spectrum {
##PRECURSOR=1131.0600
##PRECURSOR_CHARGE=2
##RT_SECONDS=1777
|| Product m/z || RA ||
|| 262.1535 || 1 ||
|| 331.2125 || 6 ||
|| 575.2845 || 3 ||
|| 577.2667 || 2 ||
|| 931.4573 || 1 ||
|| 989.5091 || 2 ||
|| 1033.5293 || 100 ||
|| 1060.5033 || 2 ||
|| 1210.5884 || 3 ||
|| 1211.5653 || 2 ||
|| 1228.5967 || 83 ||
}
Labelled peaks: 331.2125 y3 | 575.2845 y5 | 931.4573 y9 | 1060.5033 y10 | 1228.5967 y12 | 1210.5884 y12-H2O | 1211.5653 y12-NH3
Candidate peptides:
1. (carb)-YNLDSKLRAPEALGDEDGVR 0.90
Molecular formula: C95H153N29O35
Calculated monoisotopic mass: 2260.1084 Da
Share of listed intensity explained: 49%
Source protein: Josephin-2 (JOSD2, Q8TAC2)
Location: 137-156
Taxon: Homo sapiens
Neutral mass: 2260.105 Da

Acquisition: Species of origin: Homo sapiens. Ion dissociation was performed by HCD.